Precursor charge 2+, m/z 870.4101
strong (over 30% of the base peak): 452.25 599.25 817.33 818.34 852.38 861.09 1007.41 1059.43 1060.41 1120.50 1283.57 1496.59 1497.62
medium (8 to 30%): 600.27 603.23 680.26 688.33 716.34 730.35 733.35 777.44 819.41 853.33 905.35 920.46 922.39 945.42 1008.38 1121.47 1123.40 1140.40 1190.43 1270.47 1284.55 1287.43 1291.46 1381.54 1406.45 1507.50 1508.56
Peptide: GGDNLYLSTMDTIDPK (almost certain, 99%)
PTMs: none | Formula: C74H118N18O28S | Matched intensity: 43% | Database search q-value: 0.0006 | Residues whose order the peaks leave open: G1-L5, T9-M10, D11-I13, P15-K16
Ion assignments:
688.33	y6
920.46	y8 +TM
1007.41	y9 +S
1120.50	y10 +L
1283.57	y11 +Y
733.35	b7
1381.54	b13
1496.59	b14 +D
603.23	b6-NH3
716.34	b7-NH3
861.09	precursor-H2O 2+
1008.38	y9 M+1
1121.47	y10 M+1
1284.55	y11 M+1
1497.62	b14 M+1

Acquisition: The biological material was derived from Magallana gigas. The study asks how hypoxia-reoxygenation stress changes mitochondrial function and the mitochondrial proteome and phosphoproteome of the hypoxia-tolerant Pacific oyster. Gill mitochondria from oysters exposed to normoxia (control), 24 h hypoxia, or hypoxia followed by 1 h reoxygenation were analysed. Total mitochondrial proteome (n=3 per condition) and phosphoprotein-enriched fractions (n=5 per condition) were measured. The proteins were cleaved with trypsin. Which fragmentation method? CID. Fragments were measured at unit resolution, so match them within 0.5 m/z.